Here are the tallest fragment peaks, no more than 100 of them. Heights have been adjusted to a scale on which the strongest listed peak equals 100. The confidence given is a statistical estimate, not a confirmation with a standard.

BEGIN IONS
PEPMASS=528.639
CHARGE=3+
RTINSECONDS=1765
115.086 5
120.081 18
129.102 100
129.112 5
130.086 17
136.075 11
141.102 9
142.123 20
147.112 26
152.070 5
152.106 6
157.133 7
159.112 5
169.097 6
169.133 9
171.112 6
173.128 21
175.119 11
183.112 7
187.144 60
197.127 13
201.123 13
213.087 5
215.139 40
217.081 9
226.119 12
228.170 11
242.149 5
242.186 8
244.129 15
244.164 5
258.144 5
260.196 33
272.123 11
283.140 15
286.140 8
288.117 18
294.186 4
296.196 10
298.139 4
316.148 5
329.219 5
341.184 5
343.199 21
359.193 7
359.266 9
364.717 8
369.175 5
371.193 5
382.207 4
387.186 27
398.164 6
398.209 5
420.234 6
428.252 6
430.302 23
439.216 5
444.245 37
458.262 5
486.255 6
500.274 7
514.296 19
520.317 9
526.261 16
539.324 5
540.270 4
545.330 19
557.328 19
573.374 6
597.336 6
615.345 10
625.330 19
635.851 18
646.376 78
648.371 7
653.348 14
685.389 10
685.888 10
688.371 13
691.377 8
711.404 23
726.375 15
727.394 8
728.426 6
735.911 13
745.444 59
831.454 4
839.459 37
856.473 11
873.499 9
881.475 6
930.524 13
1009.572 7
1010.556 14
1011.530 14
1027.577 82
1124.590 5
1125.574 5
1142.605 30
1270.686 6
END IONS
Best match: ITVKDPGQVTDAVLK (firm)
Modifications: none
Molecular formula: C70H122N18O23
Calculated monoisotopic mass: 1582.8930 Da
Share of listed intensity explained: 74%
Protein's organism: Pseudoramibacter alactolyticus
Precursor neutral mass: 1582.895 Da
Residues whose order the peaks leave open: none
Assigned peaks: y1-H2O (129.102), y1-NH3 (130.086), y1 (147.112), int AV (171.112), int TV-CO (173.128), int TV-H2O (183.112), a2 (187.144), b2-H2O (197.127), int TV (201.123), int DP (213.087), b2 (215.139), int TD (217.081), int VK (228.170), y2-H2O (242.186), int KD (244.129), y2 (260.196), int PGQ (283.140), int DAV (286.140), int TDA (288.117), b3-H2O (296.196), int VTD-H2O (298.139), int VTD (316.148), int TVK (329.219), int KDP (341.184), int VKD (343.199), y3 (359.266), int PGQV (382.207), int VTDA (387.186), int DPGQ (398.164), b8^2+ (420.234), y8-H2O^2+ (428.252), y4 (430.302), int TVKD (444.245), y10^2+ (514.296), y5 (545.330), b5 (557.328), y12^2+ (635.851), y6 (646.376), y13^2+ (685.389), y13^2+ isotope (685.888), b7 (711.404), y14-NH3^2+ (727.394), y14^2+ (735.911), y7 (745.444), b8 (839.459), y8-NH3 (856.473), y8 (873.499), y9 (930.524), y10-H2O (1009.572), y10-NH3 (1010.556), y10 (1027.577), y11-H2O (1124.590), y11-NH3 (1125.574), y11 (1142.605)

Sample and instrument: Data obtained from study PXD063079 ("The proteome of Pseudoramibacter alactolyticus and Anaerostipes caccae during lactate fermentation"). The study's record names Anaerostipes caccae and Pseudoramibacter alactolyticus. Experimental condition: material: cells; time: mid-exponential phase. Protein digestion was performed with trypsin. Fragmentation: HCD; instrument: Q Exactive.